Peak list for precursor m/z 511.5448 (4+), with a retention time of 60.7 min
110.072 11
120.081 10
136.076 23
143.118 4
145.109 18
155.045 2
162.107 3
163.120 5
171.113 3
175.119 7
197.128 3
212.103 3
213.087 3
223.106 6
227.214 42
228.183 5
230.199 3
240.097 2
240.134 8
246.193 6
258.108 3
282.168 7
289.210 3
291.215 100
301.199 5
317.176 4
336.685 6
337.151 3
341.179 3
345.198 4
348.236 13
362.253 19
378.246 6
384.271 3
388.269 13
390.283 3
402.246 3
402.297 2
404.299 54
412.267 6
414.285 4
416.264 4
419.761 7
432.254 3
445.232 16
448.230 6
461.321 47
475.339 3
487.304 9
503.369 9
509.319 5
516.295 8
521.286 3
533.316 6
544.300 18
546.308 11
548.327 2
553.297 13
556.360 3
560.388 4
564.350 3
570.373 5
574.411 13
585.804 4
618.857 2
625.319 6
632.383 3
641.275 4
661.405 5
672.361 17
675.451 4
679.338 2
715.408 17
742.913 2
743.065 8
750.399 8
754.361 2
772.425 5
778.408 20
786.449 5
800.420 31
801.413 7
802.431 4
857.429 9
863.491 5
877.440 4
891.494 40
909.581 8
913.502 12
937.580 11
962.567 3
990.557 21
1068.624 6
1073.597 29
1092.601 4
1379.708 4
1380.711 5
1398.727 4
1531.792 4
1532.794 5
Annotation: 110.072 is immonium H; 136.076 is immonium Y; 145.109 is cleaved tag; 282.168 is b1; 291.215 is y1; 404.299 is y2; 503.369 is y3; 546.308 is b9²⁺; 553.297 is b3; 574.411 is y4; 778.408 is b6; 891.494 is b7; 962.567 is a8; 990.557 is b8; 1073.597 is b9-H2O; 1380.711 is b12-H2O; 1398.727 is b12
First choice: (+144.10)-HRDPGALVTYSGAAVLK(+144.10) (prob. 99%)
Mods: an iTRAQ 4-plex tag on the N-terminus and an iTRAQ 4-plex tag on K17; Chemical formula: C86[13C]6H151N25[15N]2O25; Share of listed intensity explained: 40%; Cleavages seen: 11 of 16; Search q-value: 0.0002
Probable second peptide in the scan: (+144.10)-TAVALDAIVNQK(+144.10) (3+), giving 416.264 is b3; 487.304 is b4; 533.316 is y3; 632.383 is y4; 715.408 is b6; 786.449 is b7

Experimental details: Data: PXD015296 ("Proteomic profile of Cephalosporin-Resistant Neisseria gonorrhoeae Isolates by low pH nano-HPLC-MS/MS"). The material is from Neisseria gonorrhoeae. Conditions of this sample: material: cells; medium: GC agar; time: 20 h growth; extract: whole-cell lysate, tryptic peptides; itraq channels: reference strain ATCC 49226 (114) and three cephalosporin-resistant clinical isolates (115, 116, 117). Proteolysis: trypsin. Spectra from Q Exactive.